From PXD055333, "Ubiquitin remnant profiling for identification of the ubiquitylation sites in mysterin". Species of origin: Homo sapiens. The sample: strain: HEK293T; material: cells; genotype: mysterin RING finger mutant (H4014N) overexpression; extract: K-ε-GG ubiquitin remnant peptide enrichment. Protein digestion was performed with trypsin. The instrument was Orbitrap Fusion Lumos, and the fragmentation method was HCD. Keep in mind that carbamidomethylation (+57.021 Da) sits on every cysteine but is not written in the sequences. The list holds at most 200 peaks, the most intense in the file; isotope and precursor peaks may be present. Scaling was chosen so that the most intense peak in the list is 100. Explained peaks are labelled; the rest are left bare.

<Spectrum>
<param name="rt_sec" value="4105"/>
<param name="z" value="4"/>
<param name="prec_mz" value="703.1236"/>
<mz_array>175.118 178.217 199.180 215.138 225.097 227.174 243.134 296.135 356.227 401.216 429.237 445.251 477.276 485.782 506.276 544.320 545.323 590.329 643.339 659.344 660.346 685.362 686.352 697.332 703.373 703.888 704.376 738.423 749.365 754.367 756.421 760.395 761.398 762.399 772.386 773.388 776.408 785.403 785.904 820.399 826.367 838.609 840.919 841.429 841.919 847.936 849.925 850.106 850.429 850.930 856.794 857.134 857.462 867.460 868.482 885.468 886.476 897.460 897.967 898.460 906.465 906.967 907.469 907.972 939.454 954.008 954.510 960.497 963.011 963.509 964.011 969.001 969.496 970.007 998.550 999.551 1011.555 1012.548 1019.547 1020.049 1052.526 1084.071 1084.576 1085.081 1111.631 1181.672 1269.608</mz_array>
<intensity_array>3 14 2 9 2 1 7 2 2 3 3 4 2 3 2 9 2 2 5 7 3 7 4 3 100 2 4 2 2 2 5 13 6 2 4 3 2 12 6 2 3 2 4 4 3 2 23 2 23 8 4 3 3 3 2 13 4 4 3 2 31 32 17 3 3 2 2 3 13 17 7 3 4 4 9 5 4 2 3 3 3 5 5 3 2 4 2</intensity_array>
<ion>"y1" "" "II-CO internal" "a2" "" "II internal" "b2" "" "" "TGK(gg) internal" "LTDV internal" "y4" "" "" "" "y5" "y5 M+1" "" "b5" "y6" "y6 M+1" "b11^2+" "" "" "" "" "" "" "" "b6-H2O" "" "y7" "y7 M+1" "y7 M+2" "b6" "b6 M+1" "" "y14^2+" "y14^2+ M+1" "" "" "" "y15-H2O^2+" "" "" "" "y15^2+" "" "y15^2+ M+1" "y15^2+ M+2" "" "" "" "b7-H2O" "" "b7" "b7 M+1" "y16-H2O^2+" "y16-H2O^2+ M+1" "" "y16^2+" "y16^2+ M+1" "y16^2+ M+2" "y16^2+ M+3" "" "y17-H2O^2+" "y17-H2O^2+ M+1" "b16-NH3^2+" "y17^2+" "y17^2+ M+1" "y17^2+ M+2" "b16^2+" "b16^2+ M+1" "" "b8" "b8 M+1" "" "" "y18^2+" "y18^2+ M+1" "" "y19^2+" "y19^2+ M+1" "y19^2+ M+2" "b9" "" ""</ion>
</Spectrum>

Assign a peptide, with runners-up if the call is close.
LETGK(gg)EIIIEERPGQELTDVNGVR
Conf.: confident

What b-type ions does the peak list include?
b2, b5, b6, b7, b8, b9, b11 and b16.

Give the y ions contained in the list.
y1, y4, y5, y6, y7, y14, y15, y16, y17, y18 and y19.

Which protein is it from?
Methylthioribose-1-phosphate isomerase (MRI1, Q9BV20), residues 289 to 312.

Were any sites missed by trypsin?
It has none.